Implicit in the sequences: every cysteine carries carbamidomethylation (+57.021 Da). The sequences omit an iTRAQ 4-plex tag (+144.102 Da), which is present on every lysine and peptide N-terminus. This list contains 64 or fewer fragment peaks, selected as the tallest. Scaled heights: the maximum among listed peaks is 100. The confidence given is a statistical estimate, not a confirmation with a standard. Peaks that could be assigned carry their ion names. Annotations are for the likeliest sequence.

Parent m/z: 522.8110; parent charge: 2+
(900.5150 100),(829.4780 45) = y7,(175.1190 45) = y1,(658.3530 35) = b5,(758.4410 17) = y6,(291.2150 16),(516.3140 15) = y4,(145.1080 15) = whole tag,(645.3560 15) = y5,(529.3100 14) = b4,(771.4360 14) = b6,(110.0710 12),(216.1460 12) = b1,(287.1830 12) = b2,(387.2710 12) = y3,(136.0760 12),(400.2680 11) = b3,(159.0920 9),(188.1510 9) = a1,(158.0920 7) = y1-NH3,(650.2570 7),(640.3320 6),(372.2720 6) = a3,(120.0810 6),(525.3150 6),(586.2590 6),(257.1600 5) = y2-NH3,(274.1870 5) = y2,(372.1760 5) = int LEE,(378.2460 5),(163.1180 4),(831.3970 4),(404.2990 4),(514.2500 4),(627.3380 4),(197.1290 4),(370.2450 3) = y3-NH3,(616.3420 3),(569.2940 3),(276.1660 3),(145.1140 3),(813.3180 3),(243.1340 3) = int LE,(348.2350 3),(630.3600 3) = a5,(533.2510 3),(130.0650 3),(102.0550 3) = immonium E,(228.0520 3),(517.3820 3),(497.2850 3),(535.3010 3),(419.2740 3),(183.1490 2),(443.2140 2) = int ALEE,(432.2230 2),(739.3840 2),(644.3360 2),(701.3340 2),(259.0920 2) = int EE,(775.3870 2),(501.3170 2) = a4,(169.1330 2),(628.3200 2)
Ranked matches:
  AALEELVR (confident, 99%)
Share of listed intensity explained: 55%
Cleavages seen: 7 of 7
Protein match: Histidine--tRNA ligase, cytoplasmic (Hars1, Q61035)
Location: 5-12
Measured neutral mass: 1043.607 Da

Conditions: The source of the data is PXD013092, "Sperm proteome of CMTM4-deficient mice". This sample is of Mus musculus origin. Experimental condition: material: sperm; itraq mix: Cmtm4 knockout and wild type. For digestion, trypsin was used. The instrument was Q Exactive.